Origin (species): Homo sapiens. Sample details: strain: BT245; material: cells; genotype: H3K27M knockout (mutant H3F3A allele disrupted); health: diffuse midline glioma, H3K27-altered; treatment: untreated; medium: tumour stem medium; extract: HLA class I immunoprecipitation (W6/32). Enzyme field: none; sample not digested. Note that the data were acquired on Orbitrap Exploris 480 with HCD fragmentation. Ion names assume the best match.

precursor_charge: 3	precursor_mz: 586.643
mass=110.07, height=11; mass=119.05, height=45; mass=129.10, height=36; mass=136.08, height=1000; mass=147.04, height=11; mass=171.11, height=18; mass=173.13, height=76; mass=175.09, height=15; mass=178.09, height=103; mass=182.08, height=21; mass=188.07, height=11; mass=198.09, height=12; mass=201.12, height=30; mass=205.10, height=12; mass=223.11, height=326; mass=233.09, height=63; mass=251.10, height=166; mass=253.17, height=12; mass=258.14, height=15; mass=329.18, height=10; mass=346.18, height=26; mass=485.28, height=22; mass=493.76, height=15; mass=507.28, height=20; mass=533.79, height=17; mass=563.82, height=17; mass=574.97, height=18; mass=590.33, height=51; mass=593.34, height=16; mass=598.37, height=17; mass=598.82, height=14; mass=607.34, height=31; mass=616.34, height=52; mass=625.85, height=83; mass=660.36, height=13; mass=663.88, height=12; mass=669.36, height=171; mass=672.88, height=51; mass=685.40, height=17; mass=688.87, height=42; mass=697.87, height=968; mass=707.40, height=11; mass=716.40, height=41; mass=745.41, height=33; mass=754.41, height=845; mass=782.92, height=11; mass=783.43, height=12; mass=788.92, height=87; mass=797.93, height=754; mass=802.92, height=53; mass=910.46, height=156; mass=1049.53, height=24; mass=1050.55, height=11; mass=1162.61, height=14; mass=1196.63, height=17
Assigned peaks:
ion	m/z
y1 +Y	182.08
y8	910.46
y9++ +R	533.79
y10++ +L	590.33
y11++ +A	625.85
y12++ +S	669.36
y13++ +G	697.87
y14++ +L	754.41
y15++ +S	797.93
b2 +YS	251.10
b13++	688.87
b15++ +SL	788.92
y9-NH3	1049.53
y10-NH3	1162.61
y12-H2O++	660.36
y14-H2O++	745.41
b2-H2O	233.09
b3-H2O	346.18
a2	223.11
int. LG	171.11
int. SL-CO	173.13
int. SL	201.12
int. SLG	258.14
int. LGSA	329.18
immonium Y	136.08
Rank 1: YSLGSALRPSTSRSLY - near certain, 99%
Chemical formula: C77H124N22O25
Monoisotopic mass: 1756.9108 Da
Share of listed intensity explained: 87%
Backbone bonds with an ion: 10 of 15
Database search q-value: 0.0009
Source protein: Vimentin (VIM, P08670)
Position in protein: 38-53
Species: Homo sapiens
Neutral mass: 1756.907 Da
Order not fixed by the main ion series: P9-R13, S14-L15